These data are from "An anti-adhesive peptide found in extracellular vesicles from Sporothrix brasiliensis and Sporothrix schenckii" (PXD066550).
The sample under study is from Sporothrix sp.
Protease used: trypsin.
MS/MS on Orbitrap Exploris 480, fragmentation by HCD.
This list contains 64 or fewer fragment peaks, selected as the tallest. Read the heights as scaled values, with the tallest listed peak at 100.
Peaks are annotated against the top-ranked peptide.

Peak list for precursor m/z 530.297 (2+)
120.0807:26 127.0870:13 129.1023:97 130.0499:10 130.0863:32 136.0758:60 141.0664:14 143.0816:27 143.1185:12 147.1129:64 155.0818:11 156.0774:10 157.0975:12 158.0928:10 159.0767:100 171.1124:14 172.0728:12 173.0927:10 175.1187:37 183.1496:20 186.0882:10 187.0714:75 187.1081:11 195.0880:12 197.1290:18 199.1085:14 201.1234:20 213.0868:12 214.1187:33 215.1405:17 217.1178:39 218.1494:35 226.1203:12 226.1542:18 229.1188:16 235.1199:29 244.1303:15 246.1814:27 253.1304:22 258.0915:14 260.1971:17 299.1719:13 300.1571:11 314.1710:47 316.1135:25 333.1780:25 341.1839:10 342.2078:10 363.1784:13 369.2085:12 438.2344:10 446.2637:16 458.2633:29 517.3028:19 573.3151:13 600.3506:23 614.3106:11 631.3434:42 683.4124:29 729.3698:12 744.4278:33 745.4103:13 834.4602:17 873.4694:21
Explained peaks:
147.11: y1 +K
246.18: y2 +V
458.26: y4 +PD
683.41: y6 +PK
342.21: y6²⁺
143.08: b1 +[Carbamyl]-V
214.12: b2 +A
129.10: y1-H2O
130.09: y1-NH3
341.18: internal KPD
438.23: internal PKPD
136.08: imm Y
Rank 1: [Carbamyl]-VAYPKPDVK (prob. 0.80) or anything else (prob. 0.20)
Neutral mass: 1058.579 Da